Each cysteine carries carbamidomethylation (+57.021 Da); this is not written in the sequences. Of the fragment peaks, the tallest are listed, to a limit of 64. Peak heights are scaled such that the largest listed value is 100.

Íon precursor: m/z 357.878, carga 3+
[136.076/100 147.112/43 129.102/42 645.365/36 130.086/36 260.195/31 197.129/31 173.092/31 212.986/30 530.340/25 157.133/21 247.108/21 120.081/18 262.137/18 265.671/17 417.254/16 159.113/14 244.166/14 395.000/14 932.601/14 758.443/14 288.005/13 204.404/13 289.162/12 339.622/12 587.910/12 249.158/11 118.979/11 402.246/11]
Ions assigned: 147.112 (y1 +K), 417.254 (y3 +NR), 530.340 (y4 +I), 265.671 (y4²⁺), 645.365 (y5 +D), 758.443 (y6 +I), 129.102 (y1-H2O), 130.086 (y1-NH3), 157.133 (a2)
Candidates, best first:
- LAEIDINRK: 99%
Modified residues: none | Formula: C46H82N14O15 | Theoretical neutral mass: 1070.6084 Da | Explained intensity: 37% | Bonds covered: 5 of 8 | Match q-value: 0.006 | Order not shown by the fragments: L1-E3, N7-R8

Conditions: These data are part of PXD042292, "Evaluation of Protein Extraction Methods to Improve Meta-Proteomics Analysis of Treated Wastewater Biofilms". Lysis at 99 °C in method-specific buffer, TCA precipitation, acetone washes, urea resuspension, FASP trypsin digestion, C18 desalting; nanoLC on PepMap C18 (98 min gradient), Q Exactive HF, DDA top-20 HCD. Digest: trypsin. Spectrometer: Q Exactive HF.